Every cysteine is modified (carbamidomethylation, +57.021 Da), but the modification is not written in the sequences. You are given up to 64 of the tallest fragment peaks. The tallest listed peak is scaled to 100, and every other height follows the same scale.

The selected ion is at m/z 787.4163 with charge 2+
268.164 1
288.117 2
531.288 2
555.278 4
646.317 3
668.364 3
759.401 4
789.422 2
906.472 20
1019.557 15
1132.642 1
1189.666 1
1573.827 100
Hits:
#1 TADPGLIFLDEINR, probability 99%
Mods: none
Molecular formula: C70H112N18O23
Calculated monoisotopic mass: 1572.8148 Da
Explained intensity: 98%
Bonds covered: 8 of 13
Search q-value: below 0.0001
Neutral mass: 1572.818 Da
Residues whose order the peaks leave open: T1-D3, E11-R14
Peak identities: 531.29 is y(4), 646.32 is y(5), 759.40 is y(6), 906.47 is y(7), 1019.56 is y(8), 1132.64 is y(9), 1189.67 is y(10), 288.12 is b(3), 555.28 is b(6), 668.36 is b(7), 1573.83 is p

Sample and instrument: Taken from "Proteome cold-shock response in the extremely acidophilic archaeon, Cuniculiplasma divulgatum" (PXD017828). organism=Cuniculiplasma divulgatum. Sample details: strain: S5 (JCM 30642T); material: cells; medium: modified DSMZ medium 88. The peptides come from proteins digested with trypsin.